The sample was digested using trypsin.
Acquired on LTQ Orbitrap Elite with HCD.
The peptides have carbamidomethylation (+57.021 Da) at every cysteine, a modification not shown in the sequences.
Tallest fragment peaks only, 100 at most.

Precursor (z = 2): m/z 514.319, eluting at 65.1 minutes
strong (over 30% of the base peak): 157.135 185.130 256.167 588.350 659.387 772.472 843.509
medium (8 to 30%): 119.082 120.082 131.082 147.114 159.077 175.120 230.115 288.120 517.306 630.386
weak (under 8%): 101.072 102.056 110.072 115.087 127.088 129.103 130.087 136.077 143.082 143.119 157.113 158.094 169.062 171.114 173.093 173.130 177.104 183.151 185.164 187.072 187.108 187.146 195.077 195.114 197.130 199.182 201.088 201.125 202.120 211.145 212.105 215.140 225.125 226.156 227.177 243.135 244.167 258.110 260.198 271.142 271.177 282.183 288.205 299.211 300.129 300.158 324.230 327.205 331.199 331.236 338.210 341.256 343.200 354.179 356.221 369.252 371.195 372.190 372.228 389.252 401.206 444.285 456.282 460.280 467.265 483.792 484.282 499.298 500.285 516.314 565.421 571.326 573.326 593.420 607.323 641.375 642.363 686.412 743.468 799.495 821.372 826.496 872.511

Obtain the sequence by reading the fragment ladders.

Precursor: m/z 514.319; charge: 2+; neutral mass: 1026.623 Da.

y series, read from the C-terminus, beginning at water plus a proton (19.018):
y1 175.120: +156.102 = R
y2 288.205: +113.085 = L/I
y3 389.252: +101.047 = T
y5 588.350: +199.098 = a gap consistent with A + Q
y6 659.387: +71.037 = A
y7 772.472: +113.085 = L/I
y8 843.509: +71.037 = A
MH+ exceeds the last y ion by 184.12, corresponding to a gap consistent with A + L/I

b ions in order from the N-terminus, measured from a proton (1.007):
b2 185.130: +184.123 = a gap consistent with A + L/I
b3 256.167: +71.037 = A
b4 369.252: +113.085 = L/I

Partial sequence: <gap 184.123>ALA<gap 199.098>TLR. Any L could be I.

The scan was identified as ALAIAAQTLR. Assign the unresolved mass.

AL weighs 184.121, for the gap of 184.123.
AQ weighs 199.096, for the gap of 199.098.
Whole peptide: calculated 1026.619 Da, measured 1026.623.

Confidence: 0.99
Identified fragments: 101.072 is immonium Q, 115.087 is int(AA-CO), 143.082 is int(AA), 157.135 is a2, 158.094 is y1-NH3, 175.120 is y1, 185.130 is b2, 187.146 is int(TL-CO), 197.130 is int(TL-H2O), 202.120 is int(QT-CO), 212.105 is int(QT-H2O), 215.140 is int(TL), 230.115 is int(QT), 256.167 is b3, 271.142 is int(AAQ), 271.177 is y2-NH3, 288.205 is y2, 327.205 is int(AIAA), 341.256 is a4, 343.200 is int(QTL), 369.252 is b4, 372.190 is int(AAQT), 372.228 is y3-NH3, 389.252 is y3, 499.298 is y4-H2O, 500.285 is y4-NH3, 571.326 is y5-NH3, 588.350 is y5, 641.375 is y6-H2O, 642.363 is y6-NH3, 659.387 is y6, 772.472 is y7, 843.509 is y8